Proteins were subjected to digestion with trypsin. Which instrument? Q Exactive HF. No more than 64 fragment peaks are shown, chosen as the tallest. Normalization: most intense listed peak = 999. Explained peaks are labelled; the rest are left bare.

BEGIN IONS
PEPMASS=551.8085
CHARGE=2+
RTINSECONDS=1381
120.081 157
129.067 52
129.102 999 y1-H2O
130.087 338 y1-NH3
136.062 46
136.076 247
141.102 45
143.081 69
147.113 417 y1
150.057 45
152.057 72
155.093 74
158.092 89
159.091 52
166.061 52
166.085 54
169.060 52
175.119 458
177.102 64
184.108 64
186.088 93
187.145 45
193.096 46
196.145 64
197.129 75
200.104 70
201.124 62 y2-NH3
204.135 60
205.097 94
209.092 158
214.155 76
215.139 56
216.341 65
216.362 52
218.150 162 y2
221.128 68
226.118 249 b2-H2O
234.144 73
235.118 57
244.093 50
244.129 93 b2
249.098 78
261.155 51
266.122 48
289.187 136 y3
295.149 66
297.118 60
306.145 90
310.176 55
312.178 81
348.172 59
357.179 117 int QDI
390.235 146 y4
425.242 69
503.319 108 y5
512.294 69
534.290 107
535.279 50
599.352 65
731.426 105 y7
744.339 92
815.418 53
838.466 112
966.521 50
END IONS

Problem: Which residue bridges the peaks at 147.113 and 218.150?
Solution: Subtraction gives 71.037, which matches the residue mass of alanine (A) (71.037).

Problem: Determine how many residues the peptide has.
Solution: It has 10 residues.

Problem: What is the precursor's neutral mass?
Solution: That works out to 1101.602 Da: (m/z − 1.00728) × 2.

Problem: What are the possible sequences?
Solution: DKQDIITAAK, 0.99

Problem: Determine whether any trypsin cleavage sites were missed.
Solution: The sequence shows 1: after K2.

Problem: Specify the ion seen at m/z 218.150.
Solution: That peak, m/z 218.150, is y2: the last 2 residues (AK), charge 1+.

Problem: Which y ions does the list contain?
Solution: y1, y2, y3, y4, y5 and y7.

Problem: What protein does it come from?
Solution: Pyruvate kinase (pykA, B4EVU2, Proteus mirabilis), residues 178 to 187.